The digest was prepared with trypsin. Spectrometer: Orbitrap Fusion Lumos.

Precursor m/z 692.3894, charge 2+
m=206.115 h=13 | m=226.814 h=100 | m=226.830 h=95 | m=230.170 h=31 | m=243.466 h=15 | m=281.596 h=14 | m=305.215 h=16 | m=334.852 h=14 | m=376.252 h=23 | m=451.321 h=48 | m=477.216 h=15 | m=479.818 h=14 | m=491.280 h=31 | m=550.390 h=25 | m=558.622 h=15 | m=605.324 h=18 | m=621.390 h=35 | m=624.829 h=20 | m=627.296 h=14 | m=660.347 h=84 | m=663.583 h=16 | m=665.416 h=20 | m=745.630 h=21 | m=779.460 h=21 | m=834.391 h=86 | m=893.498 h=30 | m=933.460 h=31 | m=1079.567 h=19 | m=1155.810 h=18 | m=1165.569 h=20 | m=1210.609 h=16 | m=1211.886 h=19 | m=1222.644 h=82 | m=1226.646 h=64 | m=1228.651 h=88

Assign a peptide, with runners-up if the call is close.
(tmtpro)-AN(deam)NNDVK(tmtpro)
Certainty: very high
Alternative assignments: none

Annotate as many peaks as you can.
451.321 y1 | 550.390 y2 | 665.416 y3 | 779.460 y4 | 893.498 y5 | 376.252 b1 | 491.280 b2 | 605.324 b3 | 834.391 b5 | 933.460 b6 | 305.215 tag ion

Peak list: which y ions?
y1, y2, y3, y4 and y5.

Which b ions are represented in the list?
b1, b2, b3, b5 and b6.

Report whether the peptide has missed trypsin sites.
None present.

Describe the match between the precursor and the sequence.
By calculation the m/z is 692.3898, which means an error of -0.6 ppm.